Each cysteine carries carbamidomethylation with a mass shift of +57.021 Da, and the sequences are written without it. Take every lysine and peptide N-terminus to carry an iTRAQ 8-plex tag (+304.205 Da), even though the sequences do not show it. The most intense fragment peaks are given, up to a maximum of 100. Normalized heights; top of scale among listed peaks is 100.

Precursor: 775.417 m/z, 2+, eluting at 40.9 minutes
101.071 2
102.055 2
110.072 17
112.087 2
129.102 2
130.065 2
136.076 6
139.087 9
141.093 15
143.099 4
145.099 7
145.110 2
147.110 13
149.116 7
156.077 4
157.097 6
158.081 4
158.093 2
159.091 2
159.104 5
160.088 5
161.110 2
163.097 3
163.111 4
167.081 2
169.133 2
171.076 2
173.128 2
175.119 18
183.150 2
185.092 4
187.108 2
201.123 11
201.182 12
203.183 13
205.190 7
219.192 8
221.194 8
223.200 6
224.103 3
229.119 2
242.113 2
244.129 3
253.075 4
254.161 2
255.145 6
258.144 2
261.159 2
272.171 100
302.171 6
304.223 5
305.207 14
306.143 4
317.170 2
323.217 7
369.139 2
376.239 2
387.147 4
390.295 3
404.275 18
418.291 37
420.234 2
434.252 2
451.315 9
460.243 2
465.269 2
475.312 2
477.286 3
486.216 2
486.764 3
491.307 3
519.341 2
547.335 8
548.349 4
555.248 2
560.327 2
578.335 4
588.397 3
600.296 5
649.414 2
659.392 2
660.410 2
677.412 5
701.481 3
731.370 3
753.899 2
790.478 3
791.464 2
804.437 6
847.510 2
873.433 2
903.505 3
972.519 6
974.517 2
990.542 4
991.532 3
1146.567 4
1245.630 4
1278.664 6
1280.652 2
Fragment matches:
175.119  y1+ +R
272.171  y2+ +P
873.433  y8+
1146.567  y11+ +SSV
404.275  b1+ +V
491.307  b2+ +S
578.335  b3+ +S
677.412  b4+ +V
847.510  b6+ +LG
1278.664  b10+
158.093  y1-NH3+
254.161  y2-H2O+
255.145  y2-NH3+
555.248  y5-NH3+
560.327  b3-H2O+
659.392  b4-H2O+
649.414  a4+
101.071  Q immonium
112.087  R-NH3 immonium
Best candidate: VSSVLGMGQDPR
P(correct): 99%
Modified residues: only the fixed ones; Molecular formula: C58[13C]7H112N19[15N]O21S; Share of listed intensity explained: 32%; Backbone bonds with an ion: 7 of 11; Precursor neutral mass: 1548.819 Da; Cleavage: one end was not made by the enzyme

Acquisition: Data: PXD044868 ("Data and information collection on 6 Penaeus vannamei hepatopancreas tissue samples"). Sample organism: Penaeus vannamei. Conditions of this sample: material: hepatopancreas; treatment: white spot syndrome virus infection; time: 12 h post infection. enzyme=trypsin. Instrument: Q Exactive HF.